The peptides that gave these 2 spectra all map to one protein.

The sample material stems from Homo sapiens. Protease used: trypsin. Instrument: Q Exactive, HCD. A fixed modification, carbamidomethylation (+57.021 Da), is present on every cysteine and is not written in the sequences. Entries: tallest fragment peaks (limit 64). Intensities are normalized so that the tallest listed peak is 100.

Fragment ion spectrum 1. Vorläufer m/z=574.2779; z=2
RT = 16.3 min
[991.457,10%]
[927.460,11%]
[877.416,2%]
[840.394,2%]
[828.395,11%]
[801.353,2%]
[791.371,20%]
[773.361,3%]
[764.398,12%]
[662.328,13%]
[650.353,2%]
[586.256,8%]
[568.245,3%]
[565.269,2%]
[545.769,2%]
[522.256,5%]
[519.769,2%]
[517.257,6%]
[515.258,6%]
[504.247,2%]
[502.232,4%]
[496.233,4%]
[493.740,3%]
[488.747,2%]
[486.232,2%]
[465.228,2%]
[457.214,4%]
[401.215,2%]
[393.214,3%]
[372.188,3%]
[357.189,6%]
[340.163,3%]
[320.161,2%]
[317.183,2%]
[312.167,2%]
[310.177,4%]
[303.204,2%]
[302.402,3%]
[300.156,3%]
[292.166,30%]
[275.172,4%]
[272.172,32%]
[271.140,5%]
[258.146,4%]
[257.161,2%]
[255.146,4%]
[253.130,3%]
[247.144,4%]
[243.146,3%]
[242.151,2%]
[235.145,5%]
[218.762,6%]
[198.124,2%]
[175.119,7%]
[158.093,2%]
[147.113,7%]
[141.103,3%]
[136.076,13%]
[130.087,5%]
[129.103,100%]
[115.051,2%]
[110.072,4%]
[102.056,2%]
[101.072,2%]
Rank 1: NK(gg)EFNEPR - 99%
What each peak is: 102.056 [imm. E]; 158.093 [y1-NH3+]; 175.119 [y1+]; 255.146 [y2-NH3+]; 272.172 [y2+]; 340.163 [b2-NH3+]; 357.189 [b2+]; 401.215 [y3+]; 486.232 [b3+]; 515.258 [y4+]; 517.257 [y7++]; 565.269 [precursor-H2O++]; 662.328 [y5+]; 773.361 [y6-H2O+]; 791.371 [y6+]

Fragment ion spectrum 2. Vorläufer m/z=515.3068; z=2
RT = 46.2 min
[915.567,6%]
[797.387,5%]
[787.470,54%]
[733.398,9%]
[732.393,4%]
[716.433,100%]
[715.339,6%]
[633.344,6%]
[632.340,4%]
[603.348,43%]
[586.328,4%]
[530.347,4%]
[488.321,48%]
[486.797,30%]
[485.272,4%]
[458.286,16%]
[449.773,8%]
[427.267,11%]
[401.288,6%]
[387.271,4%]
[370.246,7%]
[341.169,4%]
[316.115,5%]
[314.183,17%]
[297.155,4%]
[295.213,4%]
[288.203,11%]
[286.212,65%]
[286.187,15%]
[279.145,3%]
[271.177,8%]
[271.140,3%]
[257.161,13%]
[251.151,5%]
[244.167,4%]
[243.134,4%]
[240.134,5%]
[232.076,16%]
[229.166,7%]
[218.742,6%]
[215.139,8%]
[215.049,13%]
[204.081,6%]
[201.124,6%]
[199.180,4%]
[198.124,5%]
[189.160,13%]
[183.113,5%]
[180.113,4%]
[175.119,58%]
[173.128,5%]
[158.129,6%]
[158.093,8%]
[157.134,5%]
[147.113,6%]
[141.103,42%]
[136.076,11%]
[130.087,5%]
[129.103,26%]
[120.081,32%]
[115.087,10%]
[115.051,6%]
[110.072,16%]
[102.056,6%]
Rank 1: K(gg)ALDSILR - 99%
What each peak is: 158.093 [y1-NH3+]; 173.128 [int SI-CO]; 175.119 [y1+]; 183.113 [int SI-H2O]; 201.124 [int SI]; 271.177 [y2-NH3+]; 286.187 [a2+]; 288.203 [y2+]; 297.155 [b2-NH3+]; 314.183 [b2+]; 401.288 [y3+]; 427.267 [b3+]; 488.321 [y4+]; 603.348 [y5+]; 716.433 [y6+]; 787.470 [y7+]

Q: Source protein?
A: Protein furry homolog-like (FRYL, O94915).